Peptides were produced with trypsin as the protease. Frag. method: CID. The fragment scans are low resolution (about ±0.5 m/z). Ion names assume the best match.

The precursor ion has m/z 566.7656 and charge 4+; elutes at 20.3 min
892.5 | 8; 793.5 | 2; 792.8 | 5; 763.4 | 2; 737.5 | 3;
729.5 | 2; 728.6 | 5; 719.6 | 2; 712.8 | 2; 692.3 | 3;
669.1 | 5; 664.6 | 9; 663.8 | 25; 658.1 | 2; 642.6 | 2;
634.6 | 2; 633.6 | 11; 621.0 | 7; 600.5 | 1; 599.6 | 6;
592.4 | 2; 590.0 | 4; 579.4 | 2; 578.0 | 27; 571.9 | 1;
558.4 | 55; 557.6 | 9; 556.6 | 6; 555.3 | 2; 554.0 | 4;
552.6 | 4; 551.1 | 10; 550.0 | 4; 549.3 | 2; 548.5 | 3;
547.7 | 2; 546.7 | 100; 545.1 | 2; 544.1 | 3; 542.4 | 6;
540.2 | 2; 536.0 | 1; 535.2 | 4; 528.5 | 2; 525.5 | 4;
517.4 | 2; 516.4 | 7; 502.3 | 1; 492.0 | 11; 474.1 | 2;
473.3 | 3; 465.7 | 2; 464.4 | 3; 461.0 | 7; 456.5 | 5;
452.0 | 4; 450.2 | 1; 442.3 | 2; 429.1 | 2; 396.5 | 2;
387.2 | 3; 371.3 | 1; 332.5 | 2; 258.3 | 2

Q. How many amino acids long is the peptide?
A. 19 residues in total.

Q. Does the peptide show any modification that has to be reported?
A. Yes, it is modified: oxidation on M16.

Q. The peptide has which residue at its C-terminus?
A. R, arginine.

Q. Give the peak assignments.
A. 633.6 is y11 2+ | 578.0 is y15 3+ | 558.4 is b14 3+ | 492.0 is b12 3+ or y13 3+ | 663.8 is y17 3+ or b11-H2O 2+

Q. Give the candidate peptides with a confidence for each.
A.
1) QFEETRHASEEEKAQM[+15.9949]AAR, probability 0.99

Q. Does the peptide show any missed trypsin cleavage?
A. Cleavage was missed after R6 and K13, for a total of 2.

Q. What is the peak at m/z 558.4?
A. For m/z 558.4, the assignment is b14 3+: the first 14 residues (QFEETRHASEEEKA), charge 3+.

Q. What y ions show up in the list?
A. y11 and y15.

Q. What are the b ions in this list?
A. b14.